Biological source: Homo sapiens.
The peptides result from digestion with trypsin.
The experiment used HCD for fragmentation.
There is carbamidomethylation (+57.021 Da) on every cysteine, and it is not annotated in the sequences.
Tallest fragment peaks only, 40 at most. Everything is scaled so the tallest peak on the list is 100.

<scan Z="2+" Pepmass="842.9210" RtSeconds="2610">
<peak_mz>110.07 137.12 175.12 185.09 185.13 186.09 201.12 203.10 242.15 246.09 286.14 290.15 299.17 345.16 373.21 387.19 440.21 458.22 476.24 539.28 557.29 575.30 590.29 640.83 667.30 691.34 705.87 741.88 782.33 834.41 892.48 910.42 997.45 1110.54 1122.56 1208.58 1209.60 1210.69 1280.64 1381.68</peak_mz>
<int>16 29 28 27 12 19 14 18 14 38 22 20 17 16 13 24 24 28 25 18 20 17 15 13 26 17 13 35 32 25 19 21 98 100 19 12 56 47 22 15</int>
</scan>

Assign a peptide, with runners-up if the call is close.
TTTTAVISKDFTEDR
Est. probability: 0.99
Alternative assignments: n/a

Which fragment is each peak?
* 175.12 = y1
* 185.09 = b2-H2O
* 201.12 = int(IS)
* 203.10 = b2
* 286.14 = b3-H2O
* 290.15 = y2
* 373.21 = int(TTAV)
* 387.19 = b4-H2O
* 458.22 = b5-H2O
* 557.29 = b6-H2O
* 575.30 = b6
* 640.83 = y11^2
* 667.30 = y5
* 691.34 = y12^2
* 741.88 = y13^2
* 782.33 = y6
* 834.41 = prec-NH3^2
* 910.42 = y7
* 997.45 = y8
* 1110.54 = y9
* 1209.60 = y10
* 1280.64 = y11
* 1381.68 = y12

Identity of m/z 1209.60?
m/z 1209.60 is y10: the last 10 residues (VISKDFTEDR), charge 1+.

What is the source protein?
Diphosphomevalonate decarboxylase (MVD, P53602), residues 50 to 64.

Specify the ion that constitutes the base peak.
m/z 1110.54 is due to y9, that is, the last 9 residues (ISKDFTEDR), charge 1+.